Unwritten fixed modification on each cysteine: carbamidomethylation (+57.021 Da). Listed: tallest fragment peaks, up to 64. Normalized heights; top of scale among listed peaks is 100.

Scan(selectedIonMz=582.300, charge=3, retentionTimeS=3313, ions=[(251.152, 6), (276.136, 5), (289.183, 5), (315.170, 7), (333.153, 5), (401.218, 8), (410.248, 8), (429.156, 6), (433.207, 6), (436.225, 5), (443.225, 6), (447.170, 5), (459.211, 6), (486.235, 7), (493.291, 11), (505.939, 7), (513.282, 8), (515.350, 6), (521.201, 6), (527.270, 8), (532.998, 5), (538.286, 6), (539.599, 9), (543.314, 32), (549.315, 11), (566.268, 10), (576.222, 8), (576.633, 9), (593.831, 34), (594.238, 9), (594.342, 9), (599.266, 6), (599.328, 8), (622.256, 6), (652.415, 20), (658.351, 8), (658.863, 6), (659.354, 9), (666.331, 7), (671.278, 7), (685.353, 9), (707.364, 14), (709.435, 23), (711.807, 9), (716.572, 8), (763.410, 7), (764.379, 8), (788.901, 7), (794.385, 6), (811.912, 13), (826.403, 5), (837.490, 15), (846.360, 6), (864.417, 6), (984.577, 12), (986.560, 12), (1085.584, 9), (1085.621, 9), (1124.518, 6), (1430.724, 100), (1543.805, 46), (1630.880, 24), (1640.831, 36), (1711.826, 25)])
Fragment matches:
mz,ion
251.152,internal HL
276.136,internal FQ
289.183,y3
315.170,b3
333.153,internal FQG
447.170,internal DETT
459.211,internal LDET
515.350,y5
543.314,y10(2+)
576.633,prec-17(3+)
593.831,y11(2+)
652.415,y6
658.351,y12(2+)
707.364,y13-17(2+)
709.435,y7
763.410,y14-18(2+)
764.379,b14(2+)
837.490,y8
984.577,y9
1085.621,y10
1430.724,y13
1543.805,y14
Assignment: NSLDETTFQGHLLAAK - strong, 95%
Formula: C76H121N21O26
Backbone bonds with an ion: 12 of 15
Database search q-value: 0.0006
Source protein: Lnb N-terminal periplasmic domain-containing protein (Fjoh_0289, A5FN95)
Taxon: Flavobacterium johnsoniae
Residues whose order the peaks leave open: N1-S2, A15-K16

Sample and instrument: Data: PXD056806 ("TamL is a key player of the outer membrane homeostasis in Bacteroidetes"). Organism of origin: Flavobacterium johnsoniae. Sample conditions: medium: CYE medium. Proteins were cut into peptides with trypsin. Recorded on timsTOF Pro.